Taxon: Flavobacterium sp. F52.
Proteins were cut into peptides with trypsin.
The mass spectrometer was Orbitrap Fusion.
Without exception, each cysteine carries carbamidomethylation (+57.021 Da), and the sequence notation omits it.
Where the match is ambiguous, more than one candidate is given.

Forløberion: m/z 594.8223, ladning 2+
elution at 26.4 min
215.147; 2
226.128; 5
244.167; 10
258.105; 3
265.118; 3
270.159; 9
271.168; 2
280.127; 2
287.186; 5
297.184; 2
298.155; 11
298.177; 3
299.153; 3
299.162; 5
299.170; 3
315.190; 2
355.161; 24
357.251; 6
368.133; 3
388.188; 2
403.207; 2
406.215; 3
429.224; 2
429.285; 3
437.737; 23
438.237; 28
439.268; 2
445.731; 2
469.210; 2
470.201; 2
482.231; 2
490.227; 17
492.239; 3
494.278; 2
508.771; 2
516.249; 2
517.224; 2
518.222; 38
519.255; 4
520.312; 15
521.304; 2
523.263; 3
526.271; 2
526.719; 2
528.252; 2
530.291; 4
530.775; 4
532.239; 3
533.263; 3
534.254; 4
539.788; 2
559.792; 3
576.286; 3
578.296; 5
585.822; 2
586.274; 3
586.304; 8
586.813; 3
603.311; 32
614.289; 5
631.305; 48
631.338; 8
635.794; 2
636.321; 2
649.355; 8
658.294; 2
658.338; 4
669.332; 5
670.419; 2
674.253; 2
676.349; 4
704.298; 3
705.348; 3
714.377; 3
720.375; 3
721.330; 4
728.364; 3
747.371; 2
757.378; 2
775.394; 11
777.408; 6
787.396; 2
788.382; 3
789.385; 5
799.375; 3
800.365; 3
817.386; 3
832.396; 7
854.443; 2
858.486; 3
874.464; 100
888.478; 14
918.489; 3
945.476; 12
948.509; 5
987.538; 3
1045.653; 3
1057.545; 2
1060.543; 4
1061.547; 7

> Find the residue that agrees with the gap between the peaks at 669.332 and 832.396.
gap=163.064; residue=tyrosine (Y); residue mass=163.063

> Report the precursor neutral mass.
A neutral mass of 1187.630 Da follows from (m/z − 1.00728) × 2.

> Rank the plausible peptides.
KWPQEYLPK
Assignment confidence: 0.99

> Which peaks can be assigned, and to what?
y2 at 244.167; y3 at 357.251; y4 at 520.312; y5 at 649.355; y6 at 777.408; y7 at 874.464; y7^2+ at 437.737; y8 at 1060.543; y8^2+ at 530.775; b5 at 669.332; b6 at 832.396; b7 at 945.476; y5-H2O at 631.338; y7-NH3^2+ at 429.224; b2-NH3 at 298.155; b4-NH3 at 523.263; a2 at 287.186; prec-H2O^2+ at 585.822; prec-NH3^2+ at 586.304; PQE internal at 355.161; PQEY internal at 518.222; QEYL internal at 534.254; PQEYL internal at 631.305; PQEYLP internal at 728.364

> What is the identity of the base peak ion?
The identity of the m/z 874.464 peak is y7: the last 7 residues (PQEYLPK), charge 1+.

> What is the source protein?
Cysteine synthase (cysM, A0AAC9CWM6, Flavobacterium anhuiense), residues 213 to 221 (shared; other genes: 1).

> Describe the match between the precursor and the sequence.
By calculation the m/z is 594.8242, which means an error of -3.2 ppm.